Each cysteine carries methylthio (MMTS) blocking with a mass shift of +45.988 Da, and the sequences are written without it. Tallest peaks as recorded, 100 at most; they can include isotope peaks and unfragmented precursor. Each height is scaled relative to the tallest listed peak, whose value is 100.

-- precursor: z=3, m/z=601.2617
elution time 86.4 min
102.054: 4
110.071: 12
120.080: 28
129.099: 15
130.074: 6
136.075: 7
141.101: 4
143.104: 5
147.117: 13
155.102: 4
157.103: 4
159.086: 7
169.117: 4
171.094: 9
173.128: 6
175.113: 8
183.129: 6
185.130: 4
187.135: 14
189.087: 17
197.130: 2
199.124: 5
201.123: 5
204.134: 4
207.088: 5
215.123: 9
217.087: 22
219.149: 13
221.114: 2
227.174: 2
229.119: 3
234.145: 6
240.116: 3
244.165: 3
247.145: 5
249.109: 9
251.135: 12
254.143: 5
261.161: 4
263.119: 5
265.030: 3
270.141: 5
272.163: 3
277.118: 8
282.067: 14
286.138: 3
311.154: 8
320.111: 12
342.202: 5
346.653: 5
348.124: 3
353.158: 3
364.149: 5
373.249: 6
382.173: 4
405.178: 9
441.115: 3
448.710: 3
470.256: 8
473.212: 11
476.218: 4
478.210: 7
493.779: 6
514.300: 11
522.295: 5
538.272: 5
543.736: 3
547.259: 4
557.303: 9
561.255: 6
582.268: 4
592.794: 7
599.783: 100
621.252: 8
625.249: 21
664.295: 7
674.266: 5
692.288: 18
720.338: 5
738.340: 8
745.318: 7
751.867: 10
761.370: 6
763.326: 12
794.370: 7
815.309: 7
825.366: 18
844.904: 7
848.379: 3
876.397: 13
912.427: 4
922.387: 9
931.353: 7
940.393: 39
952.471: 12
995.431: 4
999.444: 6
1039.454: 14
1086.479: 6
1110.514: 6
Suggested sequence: SEFEQAAVDSIM[Oxidation]DESK, secure, 99%
PTMs: oxidation on M12 | Chemical formula: C74H116N18O32S | Theoretical neutral mass: 1800.7724 Da | Precursor error: -5.0 ppm | Cleavages seen: 10 of 15 | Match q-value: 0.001 | Protein: GST N-terminal domain-containing protein (HPBE_LOCUS19798, A0A183GCB3) | Residues: 86-101 | Precursor neutral mass: 1800.763 Da | Order taken from the database: S1-F3, E4-Q5, D13-E14, S15-K16
Peak assignments: [(102.054, "Imm-E"), (120.080, "Imm-F"), (189.087, "a_2"), (234.145, "y_2"), (286.138, "internal AVD"), (364.149, "b_3"), (405.178, "internal FEQ"), (478.210, "y_4"), (561.255, "y_5-CH4SO"), (582.268, "y_11-H2O²⁺"), (621.252, "b_5"), (625.249, "y_5"), (664.295, "a_6"), (692.288, "b_6"), (738.340, "y_6"), (745.318, "b_7-H2O"), (761.370, "y_7-CH4SO"), (763.326, "b_7"), (825.366, "y_7"), (876.397, "y_8-CH4SO"), (922.387, "y_8-H2O"), (940.393, "y_8"), (1039.454, "y_9")]

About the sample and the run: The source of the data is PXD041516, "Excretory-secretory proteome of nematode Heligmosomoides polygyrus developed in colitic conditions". Derived from Heligmosomoides polygyrus bakeri. The study compares the excretory-secretory proteins of Heligmosomoides polygyrus bakeri fourth-stage larvae, males and females, that developed in mice with dextran sulphate sodium-induced colitis or in untreated control mice. Larvae were collected six days after infection, cultured by sex, and their secreted proteins identified by LC-MS/MS. Recorded for this sample: material: excretory-secretory products; time: L4 stage (6 days post infection). Proteins were cut into peptides with trypsin. The experiment used LTQ Orbitrap Elite as its mass spectrometer.